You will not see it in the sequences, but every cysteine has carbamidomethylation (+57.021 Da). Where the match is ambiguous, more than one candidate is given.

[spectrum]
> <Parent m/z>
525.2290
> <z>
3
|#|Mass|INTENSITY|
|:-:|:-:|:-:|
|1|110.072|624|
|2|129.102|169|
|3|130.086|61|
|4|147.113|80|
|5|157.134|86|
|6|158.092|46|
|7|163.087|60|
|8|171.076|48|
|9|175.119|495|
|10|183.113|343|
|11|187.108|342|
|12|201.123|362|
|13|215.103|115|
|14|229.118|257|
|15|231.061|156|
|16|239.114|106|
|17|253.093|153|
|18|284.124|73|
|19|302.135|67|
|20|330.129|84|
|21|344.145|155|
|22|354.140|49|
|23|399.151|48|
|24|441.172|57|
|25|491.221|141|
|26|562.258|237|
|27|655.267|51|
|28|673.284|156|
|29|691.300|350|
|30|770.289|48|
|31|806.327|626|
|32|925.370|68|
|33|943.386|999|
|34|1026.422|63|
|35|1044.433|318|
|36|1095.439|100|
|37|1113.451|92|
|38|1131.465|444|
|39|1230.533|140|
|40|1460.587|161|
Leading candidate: LDDVSTHDEASNDR
Confidence: firm, 99%
Elemental formula: C61H96N20O29
Monoisotopic mass: 1572.6652 Da
Precursor error: -0.0 ppm
Intensity explained: 86%
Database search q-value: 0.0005
Protein match: Chromodomain-helicase-DNA-binding protein 1 (LOC126911471, A0A2H1VTI9)
Protein's organism: Spodoptera frugiperda
Neutral mass: 1572.665 Da
Order not fixed by the main ion series: S11-D13
Identified fragments: 943.39 = y_8, 806.33 = y_7, 110.07 = Imm-H, 175.12 = y_1, 1131.47 = y_10, 201.12 = a_2, 691.30 = y_6, 187.11 = int VS, 1044.43 = y_9, 229.12 = b_2, 562.26 = y_5, 1460.59 = y_13, 231.06 = int DD, 673.28 = y_12^2+, 344.15 = b_3, 253.09 = int HD, 491.22 = y_4, 1230.53 = y_11, 215.10 = int DV, 239.11 = int TH, 1113.45 = y_10-H2O, 330.13 = int DDV, 284.12 = int DVS-H2O, 925.37 = y_8-H2O, 302.14 = int DVS, 1026.42 = y_9-H2O, 441.17 = int STHD, 354.14 = int THD, 158.09 = y_1-NH3

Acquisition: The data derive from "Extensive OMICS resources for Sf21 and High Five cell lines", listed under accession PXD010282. The study's record names Spodoptera frugiperda and Trichoplusia ni. Sample conditions: strain: Sf21; material: cells; extract: tryptic peptides, high pH reversed-phase prefractionated; method: MaxQuant Andromeda peak list, HCD FTMS. enzyme=trypsin. Charge deconvolution was applied to those fragments whose charge was readable.